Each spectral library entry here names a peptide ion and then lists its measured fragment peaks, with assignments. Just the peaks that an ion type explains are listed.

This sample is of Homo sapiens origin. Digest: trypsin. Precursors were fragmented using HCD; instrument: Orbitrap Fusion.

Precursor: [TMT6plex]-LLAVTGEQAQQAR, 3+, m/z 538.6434
141.066(4) "internal-TG-H2O"
158.092(7) "y1-NH3+"
159.076(14) "internal-TG"
175.118(17) "y1+"
187.072(11) "internal-GE"
200.102(5) "internal-QA"
229.130(3) "y2-NH3+"
230.169(13) "intact tag"
246.156(11) "y2+"
288.118(6) "internal-TGE"
315.130(3) "internal-GEQ"
315.259(9) "a1+"
328.160(5) "internal-QAQ"
343.253(19) "b1+"
357.187(6) "y3-NH3+"
374.214(12) "y3+"
428.344(4) "a2+"
456.337(39) "b2+"
484.262(3) "y4-H2O+"
485.247(6) "y4-NH3+"
499.376(3) "a3+"
502.273(19) "y4+"
527.374(100) "b3+"
556.284(3) "y5-NH3+"
573.309(37) "y5+"
598.451(4) "a4+"
626.442(42) "b4+"
684.338(12) "y6-NH3+"
701.367(19) "y6+"
727.491(8) "b5+"
766.497(3) "b6-H2O+"
784.509(12) "b6+"
830.414(7) "y7+"
885.560(3) "a7+"
887.429(12) "y8+"
913.551(5) "b7+"
988.477(5) "y9+"
Probability: 99%